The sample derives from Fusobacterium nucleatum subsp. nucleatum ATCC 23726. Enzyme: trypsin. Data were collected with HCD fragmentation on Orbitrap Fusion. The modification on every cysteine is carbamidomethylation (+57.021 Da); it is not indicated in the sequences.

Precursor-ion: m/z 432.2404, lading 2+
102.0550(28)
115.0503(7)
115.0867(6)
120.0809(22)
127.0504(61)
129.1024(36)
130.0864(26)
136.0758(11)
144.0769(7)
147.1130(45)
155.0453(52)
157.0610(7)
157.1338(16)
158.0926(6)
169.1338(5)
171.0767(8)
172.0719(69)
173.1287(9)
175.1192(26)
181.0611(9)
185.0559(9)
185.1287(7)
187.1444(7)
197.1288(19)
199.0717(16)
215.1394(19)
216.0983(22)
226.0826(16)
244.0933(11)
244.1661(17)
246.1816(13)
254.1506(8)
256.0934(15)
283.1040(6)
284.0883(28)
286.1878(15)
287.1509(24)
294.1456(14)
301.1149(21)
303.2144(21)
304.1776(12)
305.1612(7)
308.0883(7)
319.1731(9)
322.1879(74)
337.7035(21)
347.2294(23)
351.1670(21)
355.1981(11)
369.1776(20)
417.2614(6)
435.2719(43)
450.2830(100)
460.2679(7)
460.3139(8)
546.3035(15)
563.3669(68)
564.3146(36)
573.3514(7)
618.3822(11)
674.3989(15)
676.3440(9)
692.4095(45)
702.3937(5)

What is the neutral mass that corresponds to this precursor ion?
862.466 Da [(m/z − 1.00728) × 2].

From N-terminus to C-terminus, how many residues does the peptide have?
7 residues in total.

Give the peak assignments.
y(1) +K (147.1130), y(2) +R (303.2144), y(3) +F (450.2830), y(4) +I (563.3669), y(5) +E (692.4095), b(2) +GN (172.0719), b(3) +E (301.1149), y(1)-H2O (129.1024), y(1)-NH3 (130.0864), y(2)-NH3 (286.1878), y(5)-H2O (674.3989), y(5)-H2O²⁺ (337.7035), b(2)-NH3 (155.0453), b(3)-H2O (283.1040), b(3)-NH3 (284.0883), a(2) (144.0769), int(NE-CO) (216.0983), int(NE-H2O) (226.0826), int(NE) (244.0933), int(FR) (304.1776), int(IFR) (417.2614), int(EIFR) (546.3035), imm E (102.0550), imm F (120.0809)

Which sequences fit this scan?
GNEIFRK
Match probability: 99%
Competing matches: -

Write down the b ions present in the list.
b2 and b3.

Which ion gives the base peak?
mz=450.2830; ion=y(3); description=the last 3 residues (FRK), charge 1+

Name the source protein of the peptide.
Enoyl-CoA hydratase/isomerase family protein (crt, D5RAC1), residues 83 to 89.

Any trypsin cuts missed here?
1 missed: after R6.